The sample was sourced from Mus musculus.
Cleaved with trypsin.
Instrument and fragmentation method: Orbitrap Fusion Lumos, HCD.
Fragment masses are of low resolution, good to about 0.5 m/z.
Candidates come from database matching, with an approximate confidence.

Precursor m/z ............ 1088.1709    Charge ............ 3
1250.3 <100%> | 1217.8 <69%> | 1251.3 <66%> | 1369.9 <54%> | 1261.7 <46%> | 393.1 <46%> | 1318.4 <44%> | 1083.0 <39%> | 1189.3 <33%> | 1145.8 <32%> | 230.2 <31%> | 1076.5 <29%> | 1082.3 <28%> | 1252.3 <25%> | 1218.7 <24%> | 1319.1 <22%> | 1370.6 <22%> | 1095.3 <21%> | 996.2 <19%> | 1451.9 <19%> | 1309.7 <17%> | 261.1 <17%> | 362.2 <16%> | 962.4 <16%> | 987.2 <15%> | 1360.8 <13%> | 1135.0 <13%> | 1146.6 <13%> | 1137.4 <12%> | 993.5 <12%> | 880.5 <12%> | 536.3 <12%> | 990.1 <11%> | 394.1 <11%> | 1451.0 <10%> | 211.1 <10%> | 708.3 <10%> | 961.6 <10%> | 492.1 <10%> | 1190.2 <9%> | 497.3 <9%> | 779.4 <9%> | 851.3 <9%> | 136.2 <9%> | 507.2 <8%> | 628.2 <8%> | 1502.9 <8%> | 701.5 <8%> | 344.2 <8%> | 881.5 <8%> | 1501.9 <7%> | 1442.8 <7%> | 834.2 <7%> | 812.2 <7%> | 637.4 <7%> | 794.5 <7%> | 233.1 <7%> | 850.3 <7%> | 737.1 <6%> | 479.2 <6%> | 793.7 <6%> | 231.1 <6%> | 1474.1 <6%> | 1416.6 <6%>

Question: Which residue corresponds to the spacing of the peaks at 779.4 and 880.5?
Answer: The separation is 101.1, consistent with threonine (T) at residue mass 101.0.

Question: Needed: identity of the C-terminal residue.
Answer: Arginine [R].

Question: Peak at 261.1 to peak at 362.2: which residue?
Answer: Gap 101.1: threonine (T), residue mass 101.0.

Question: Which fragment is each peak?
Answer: 136.2 -> Y immonium | 233.1 -> a2 | 261.1 -> b2 | 344.2 -> b3-H2O | 362.2 -> b3 | 497.3 -> y9++ or a4 | 507.2 -> b4-H2O | 536.3 -> y4 | 628.2 -> b5 | 637.4 -> y5 | 701.5 -> y13++ | 708.3 -> y6 | 737.1 -> y14++ | 779.4 -> y7 | 850.3 -> y16++ | 880.5 -> y8 | 881.5 -> y8 isotope | 987.2 -> y19++ | 993.5 -> y9 | 1082.3 -> parent-H2O+++ | 1095.3 -> y21++ | 1145.8 -> y22++ | 1189.3 -> y23++ or b11 | 1217.8 -> y24++ | 1318.4 -> y26++ | 1360.8 -> y27-H2O++ | 1369.9 -> y27++ | 1451.0 -> y28++ | 1501.9 -> y29++

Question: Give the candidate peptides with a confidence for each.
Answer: METYCNSGSTDTSSVINAVTHALTAATPYTR
Estimated confidence: very strong, 99%
Close rivals: -

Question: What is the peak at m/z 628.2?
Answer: m/z 628.2 = b5; the first 5 residues (METYC), charge 1+.

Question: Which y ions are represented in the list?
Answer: y4, y5, y6, y7, y8, y9, y13, y14, y16, y19, y21, y22, y24, y26, y27, y28 and y29.

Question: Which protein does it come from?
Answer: D-beta-hydroxybutyrate dehydrogenase, mitochondrial (Bdh1, Q80XN0), residues 284 to 314.

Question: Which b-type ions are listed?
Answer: b2, b3 and b5.